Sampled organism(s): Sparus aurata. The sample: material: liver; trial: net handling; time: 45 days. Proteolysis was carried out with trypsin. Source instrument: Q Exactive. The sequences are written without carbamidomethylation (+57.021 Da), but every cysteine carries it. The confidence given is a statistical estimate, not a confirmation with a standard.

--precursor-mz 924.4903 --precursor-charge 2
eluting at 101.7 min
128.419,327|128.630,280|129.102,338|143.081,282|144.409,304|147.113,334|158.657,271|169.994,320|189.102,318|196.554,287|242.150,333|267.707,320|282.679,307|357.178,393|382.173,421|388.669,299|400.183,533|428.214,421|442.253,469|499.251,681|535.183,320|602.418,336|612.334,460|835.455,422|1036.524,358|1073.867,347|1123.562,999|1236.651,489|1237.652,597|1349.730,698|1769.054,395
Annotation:
- 147.113: y1 +K
- 835.455: y7
- 1036.524: y9 +SN
- 1123.562: y10 +S
- 1236.651: y11 +L
- 1349.730: y12 +I
- 143.081: b2 +AA
- 400.183: b5 +AAD
- 499.251: b6 +V
- 612.334: b7 +I
- 129.102: y1-18
- 382.173: b5-18
- 357.178: int. AADV
- 1237.652: y11 iso1
Top candidate: AAAADVILSSNPSYIEVK
Probability: 0.90
Intensity explained: 55%; Cleavages seen: 8 of 17; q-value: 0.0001; Source protein: Microsomal triglyceride transfer protein (MTTP, A0A671WSL7); Precursor neutral mass: 1846.966 Da; Order taken from the database: A3-D5, S10-N11, P12-V17